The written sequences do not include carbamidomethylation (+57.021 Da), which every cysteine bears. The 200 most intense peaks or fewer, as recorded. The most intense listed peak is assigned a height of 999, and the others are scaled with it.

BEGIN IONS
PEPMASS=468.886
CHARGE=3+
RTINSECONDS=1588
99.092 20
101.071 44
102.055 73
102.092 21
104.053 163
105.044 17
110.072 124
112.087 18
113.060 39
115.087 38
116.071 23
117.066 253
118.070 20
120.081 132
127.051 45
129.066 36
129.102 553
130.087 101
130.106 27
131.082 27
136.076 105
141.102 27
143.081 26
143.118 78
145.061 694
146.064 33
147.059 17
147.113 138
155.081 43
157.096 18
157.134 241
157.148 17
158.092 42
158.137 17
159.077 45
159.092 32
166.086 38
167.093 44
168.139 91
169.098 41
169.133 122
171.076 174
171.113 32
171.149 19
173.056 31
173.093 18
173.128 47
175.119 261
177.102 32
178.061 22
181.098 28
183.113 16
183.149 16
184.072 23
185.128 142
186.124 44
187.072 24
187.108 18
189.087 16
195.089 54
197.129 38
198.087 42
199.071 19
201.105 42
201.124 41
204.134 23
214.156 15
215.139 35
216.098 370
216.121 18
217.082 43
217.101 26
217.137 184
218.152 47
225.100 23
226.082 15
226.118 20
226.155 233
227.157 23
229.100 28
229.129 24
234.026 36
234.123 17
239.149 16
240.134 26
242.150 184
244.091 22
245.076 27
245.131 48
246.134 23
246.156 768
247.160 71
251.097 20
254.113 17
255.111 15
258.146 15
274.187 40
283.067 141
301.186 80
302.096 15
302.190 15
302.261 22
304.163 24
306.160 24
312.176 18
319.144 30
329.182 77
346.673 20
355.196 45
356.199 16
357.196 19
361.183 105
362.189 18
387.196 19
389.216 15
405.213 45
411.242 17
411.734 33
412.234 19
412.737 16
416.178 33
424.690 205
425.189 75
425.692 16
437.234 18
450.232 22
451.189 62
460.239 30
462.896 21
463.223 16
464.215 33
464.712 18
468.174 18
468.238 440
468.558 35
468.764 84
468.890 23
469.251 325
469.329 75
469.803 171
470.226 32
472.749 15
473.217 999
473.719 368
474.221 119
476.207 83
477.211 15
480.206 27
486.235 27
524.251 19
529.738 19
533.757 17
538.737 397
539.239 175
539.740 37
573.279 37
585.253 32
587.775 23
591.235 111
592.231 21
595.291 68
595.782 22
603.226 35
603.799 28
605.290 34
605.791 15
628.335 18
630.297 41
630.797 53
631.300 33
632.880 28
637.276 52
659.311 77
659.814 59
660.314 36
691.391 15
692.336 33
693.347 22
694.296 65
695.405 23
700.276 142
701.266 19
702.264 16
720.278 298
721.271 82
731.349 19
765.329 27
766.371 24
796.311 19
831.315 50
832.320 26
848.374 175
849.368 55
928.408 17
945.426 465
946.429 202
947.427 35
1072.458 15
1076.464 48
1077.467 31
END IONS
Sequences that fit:
* SGAIMPKEDDDAR	99%
Modifications: none; Calculated mass: 1403.6351 Da; Matched intensity: 61%; Backbone bonds with an ion: 12 of 12; Residues the ladder does not order: none
Assigned peaks: 175.12 is y1, 246.16 is y2, 361.18 is y3, 181.10 is y3 2+, 476.21 is y4, 591.24 is y5, 720.28 is y6, 848.37 is y7, 424.69 is y7 2+, 945.43 is y8, 473.22 is y8 2+, 1076.46 is y9, 538.74 is y9 2+, 630.80 is y11 2+, 659.31 is y12 2+, 145.06 is b2, 216.10 is b3, 329.18 is b4, 158.09 is y1-NH3, 229.13 is y2-NH3, 416.18 is y7-NH3 2+, 928.41 is y8-NH3, 464.22 is y8-H2O 2+, 127.05 is b2-H2O, 198.09 is b3-H2O, 117.07 is a2, 301.19 is a4, 101.07 is int. GA-CO, 129.07 is int. GA, 157.13 is int. AI-CO, 159.08 is int. DA-CO, 185.13 is int. AI, 187.07 is int. DA, 201.11 is int. MP-CO, 217.08 is int. ED-CO, 217.14 is int. IM-CO, 226.16 is int. PK, 229.10 is int. MP, 240.13 is int. KE-H2O, 242.15 is int. GAI, 245.08 is int. ED, 245.13 is int. IM, 258.15 is int. KE, 302.10 is int. DDA, 355.20 is int. PKE, 357.20 is int. MPK, 470.23 is int. PKED, 486.24 is int. MPKE, 585.25 is int. PKEDD, 700.28 is int. PKEDDD, 102.06 is imm E, 104.05 is imm M, 112.09 is imm R-NH3, 118.07 is a2 iso1, 146.06 is b2 iso1, 158.14 is int. AI-CO iso1, 217.10 is b3 iso1, 227.16 is int. PK iso1, 247.16 is y2 iso1, 302.19 is a4 iso1, 356.20 is int. PKE iso1, 362.19 is y3 iso1, 425.19 is y7 2+ iso1, 425.69 is y7 2+ iso2, 464.71 is y8-H2O 2+ iso1, 473.72 is y8 2+ iso1, 474.22 is y8 2+ iso2, 477.21 is y4 iso1, 539.24 is y9 2+ iso1, 539.74 is y9 2+ iso2, 631.30 is y11 2+ iso1, 659.81 is y12 2+ iso1, 660.31 is y12 2+ iso2, 946.43 is y8 iso1, 947.43 is y8 iso2, 1077.47 is y9 iso1
Probably mixed in: GDAGWM[Oxidation]ER/2 at m/z 469.20, with 173.06 is b2, 244.09 is b3, 304.16 is y2, 637.28 is y4, 694.30 is y5, 765.33 is y6

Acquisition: This sample is of Ectocarpus siliculosus origin. Sample conditions: strain: Ec32; material: histones from isolated nuclei; extract: acid-extracted histones, SDS-PAGE gel band, protease digest. The protein sample was treated with trypsin for digestion. Instrument: Q Exactive HF-X (fragmentation by HCD).